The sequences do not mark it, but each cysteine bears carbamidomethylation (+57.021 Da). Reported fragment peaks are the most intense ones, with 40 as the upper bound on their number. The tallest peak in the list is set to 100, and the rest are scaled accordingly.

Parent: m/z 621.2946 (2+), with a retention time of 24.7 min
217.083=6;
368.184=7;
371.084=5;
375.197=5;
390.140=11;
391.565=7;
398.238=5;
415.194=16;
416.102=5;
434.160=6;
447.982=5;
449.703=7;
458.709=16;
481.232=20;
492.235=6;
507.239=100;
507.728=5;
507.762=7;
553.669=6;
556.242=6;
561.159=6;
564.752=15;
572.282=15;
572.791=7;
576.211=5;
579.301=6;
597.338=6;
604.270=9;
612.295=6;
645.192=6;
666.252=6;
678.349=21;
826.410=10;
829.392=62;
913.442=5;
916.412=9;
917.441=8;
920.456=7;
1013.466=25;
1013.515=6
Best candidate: LDPSPQTIY[Phospho]K (99%)
Molecular formula: C53H85N12O20P
Calculated monoisotopic mass: 1240.5741 Da
Error: +0.5 ppm
Share of listed intensity explained: 43%
Bonds covered: 6 of 9
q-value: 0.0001
Taxon: Homo sapiens
Neutral mass: 1240.575 Da
Order taken from the database: P5-Q6, T7-I8, Y9-K10
What each peak is: y2 (390.140) | y6 2+ (415.194) | y7-H2O 2+ (449.703) | y7 2+ (458.709) | y8 2+ (507.239) | y9-NH3 2+ (556.242) | y9 2+ (564.752) | y4 (604.270) | y7 (916.412) | y8 (1013.466)

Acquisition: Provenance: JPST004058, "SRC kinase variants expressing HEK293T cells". The material is from Homo sapiens. Digestion: trypsin.